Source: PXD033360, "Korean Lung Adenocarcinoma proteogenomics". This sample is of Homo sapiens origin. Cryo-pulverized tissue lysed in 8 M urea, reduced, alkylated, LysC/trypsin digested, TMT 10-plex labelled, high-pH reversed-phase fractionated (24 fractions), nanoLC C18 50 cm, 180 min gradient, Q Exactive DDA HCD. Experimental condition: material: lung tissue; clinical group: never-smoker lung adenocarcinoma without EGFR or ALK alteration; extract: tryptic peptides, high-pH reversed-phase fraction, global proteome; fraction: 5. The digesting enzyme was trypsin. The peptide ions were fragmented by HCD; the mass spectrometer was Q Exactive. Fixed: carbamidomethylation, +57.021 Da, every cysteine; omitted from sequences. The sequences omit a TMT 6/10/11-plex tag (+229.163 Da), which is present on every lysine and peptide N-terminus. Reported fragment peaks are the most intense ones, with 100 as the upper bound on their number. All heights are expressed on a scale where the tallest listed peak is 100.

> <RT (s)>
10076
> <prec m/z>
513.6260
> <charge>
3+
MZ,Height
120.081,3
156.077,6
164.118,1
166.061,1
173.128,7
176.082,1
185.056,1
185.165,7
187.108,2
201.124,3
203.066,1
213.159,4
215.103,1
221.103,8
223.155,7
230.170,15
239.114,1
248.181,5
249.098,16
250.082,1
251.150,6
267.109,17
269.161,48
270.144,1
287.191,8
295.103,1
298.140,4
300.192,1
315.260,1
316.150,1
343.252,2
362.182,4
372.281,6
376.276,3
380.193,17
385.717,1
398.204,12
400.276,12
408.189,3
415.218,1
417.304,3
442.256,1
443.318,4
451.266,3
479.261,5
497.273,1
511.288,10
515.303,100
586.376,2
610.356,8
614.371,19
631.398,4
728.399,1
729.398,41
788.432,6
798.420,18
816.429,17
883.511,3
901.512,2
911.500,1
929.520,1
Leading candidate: GLDVDSLVIEHI - 99%
Chemical formula: C66[13C]4H116N15[15N]O22
Calculated monoisotopic mass: 1537.8555 Da
Backbone bonds with an ion: 10 of 11
Taxon: Homo sapiens
Specificity: one end was not made by the enzyme
Order not shown by the fragments: H11-I12
Assigned peaks:
269.161 → y2
398.204 → y3
511.288 → y4
610.356 → y5
287.191 → b1
400.276 → b2
515.303 → b3
614.371 → b4
729.398 → b5
816.429 → b6
929.520 → b7
251.150 → y2-H2O
380.193 → y3-H2O
798.420 → b6-H2O
911.500 → b7-H2O
372.281 → a2
586.376 → a4
788.432 → a6
173.128 → int SL-CO
185.056 → int DS-H2O
185.165 → int LV-CO
187.108 → int DV-CO
201.124 → int SL
203.066 → int DS
213.159 → int LV
215.103 → int DV
239.114 → int EH-CO
249.098 → int EH-H2O
267.109 → int EH
298.140 → int DSL-H2O
300.192 → int SLV
316.150 → int DSL
415.218 → int VDSL
479.261 → int VIEH
230.170 → tag ion